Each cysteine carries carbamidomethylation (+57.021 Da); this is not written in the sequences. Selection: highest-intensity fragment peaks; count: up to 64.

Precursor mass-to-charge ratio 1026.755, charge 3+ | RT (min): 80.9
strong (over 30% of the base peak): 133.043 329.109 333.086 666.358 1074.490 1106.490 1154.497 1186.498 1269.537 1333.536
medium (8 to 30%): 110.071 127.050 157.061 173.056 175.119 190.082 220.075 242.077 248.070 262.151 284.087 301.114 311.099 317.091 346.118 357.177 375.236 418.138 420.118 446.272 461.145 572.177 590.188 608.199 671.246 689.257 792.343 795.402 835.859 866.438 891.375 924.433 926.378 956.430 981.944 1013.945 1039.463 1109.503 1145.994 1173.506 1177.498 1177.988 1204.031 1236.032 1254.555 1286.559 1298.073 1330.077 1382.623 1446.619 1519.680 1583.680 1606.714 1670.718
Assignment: GN[Deamidated]CSSTVCGQDLQSHLCM[Oxidation]CAEGYALSR
Match confidence: 0.95
Molecular formula: C120H192N38O47S5 | Explained intensity: 83% | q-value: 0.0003 | Neutral mass: 3077.243 Da | Order not shown by the fragments: G1-N2, G9-Q10, L12-Q13, M18-C19, G22-Y23
Interpreted peaks:
133.04 immonium C(cam)
1186.50 y20 2+
1154.50 y20-CH4SO 2+
666.36 y6
333.09 b3
1106.49 y19 2+
1269.54 y11-CH4SO
1074.49 y19-CH4SO 2+
1333.54 y11
175.12 y1
1382.62 y12-CH4SO
446.27 y4
262.15 y2
173.06 b2
1236.03 y21 2+
461.15 int(CGQD)
1177.99 y20-NH3 2+
795.40 y7
1109.50 y10-CH4SO
1204.03 y21-CH4SO 2+
248.07 int(CS)
866.44 y8
1446.62 y12
956.43 y16 2+
1013.95 y17 2+
1606.71 y14-CH4SO
1286.56 y22 2+
1254.56 y22-CH4SO 2+
689.26 b7-H2O
1519.68 y13-CH4SO
375.24 y3
835.86 y14 2+
418.14 int(CAEG)
1298.07 y23-CH4SO 2+
924.43 y16-CH4SO 2+
1670.72 y14
301.11 int(GQD)
1330.08 y23 2+
420.12 b4
792.34 y13 2+
981.94 y17-CH4SO 2+
590.19 b6-H2O
1583.68 y13
110.07 immonium H
1173.51 y10
346.12 int(CGQ)
220.08 int(CS-CO)
1177.50 y20-H2O 2+
608.20 b6
357.18 int(QDL)
891.38 y15-NH3 2+

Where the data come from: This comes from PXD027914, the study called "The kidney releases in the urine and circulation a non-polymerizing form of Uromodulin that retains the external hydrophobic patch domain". The sample material stems from Homo sapiens. Sample conditions: material: urine; method: Orbitrap Exploris 480, FAIMS 3 compensation voltages, 180 min gradient. The protease used was trypsin. Note that fragmentation was by HCD.